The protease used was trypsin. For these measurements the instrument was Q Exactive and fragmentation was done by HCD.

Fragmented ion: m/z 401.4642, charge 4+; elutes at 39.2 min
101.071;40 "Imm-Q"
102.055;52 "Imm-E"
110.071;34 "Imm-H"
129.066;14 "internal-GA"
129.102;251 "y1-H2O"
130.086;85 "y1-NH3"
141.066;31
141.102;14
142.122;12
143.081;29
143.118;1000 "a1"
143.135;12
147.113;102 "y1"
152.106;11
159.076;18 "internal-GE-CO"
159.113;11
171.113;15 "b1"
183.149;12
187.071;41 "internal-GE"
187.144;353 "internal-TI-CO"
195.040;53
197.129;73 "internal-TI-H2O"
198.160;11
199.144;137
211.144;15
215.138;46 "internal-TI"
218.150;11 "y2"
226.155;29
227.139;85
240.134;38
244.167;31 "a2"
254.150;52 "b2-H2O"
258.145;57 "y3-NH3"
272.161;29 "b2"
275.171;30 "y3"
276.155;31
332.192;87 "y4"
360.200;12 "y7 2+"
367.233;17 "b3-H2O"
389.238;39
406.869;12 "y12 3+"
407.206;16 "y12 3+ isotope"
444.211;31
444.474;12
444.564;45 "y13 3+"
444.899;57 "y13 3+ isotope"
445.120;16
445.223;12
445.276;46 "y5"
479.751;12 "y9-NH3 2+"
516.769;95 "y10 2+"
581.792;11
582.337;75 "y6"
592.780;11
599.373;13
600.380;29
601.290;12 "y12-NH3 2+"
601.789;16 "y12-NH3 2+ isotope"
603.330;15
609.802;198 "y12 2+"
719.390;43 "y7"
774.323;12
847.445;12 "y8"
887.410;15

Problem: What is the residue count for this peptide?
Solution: It has 15 residues.

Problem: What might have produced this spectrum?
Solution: (cam)-LTIGEGQQHHLGGAK
ID confidence: fairly high

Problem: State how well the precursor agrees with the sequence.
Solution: The deviation from the calculated m/z of 401.4641 is +0.2 ppm.

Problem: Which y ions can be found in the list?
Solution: y1, y2, y3, y4, y5, y6, y7, y8, y10, y12 and y13.

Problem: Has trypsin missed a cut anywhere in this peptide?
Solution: Zero missed sites.

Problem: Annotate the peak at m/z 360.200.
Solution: m/z: 360.200 | Ion: y7 2+ | Description: the last 7 residues (HHLGGAK), charge 2+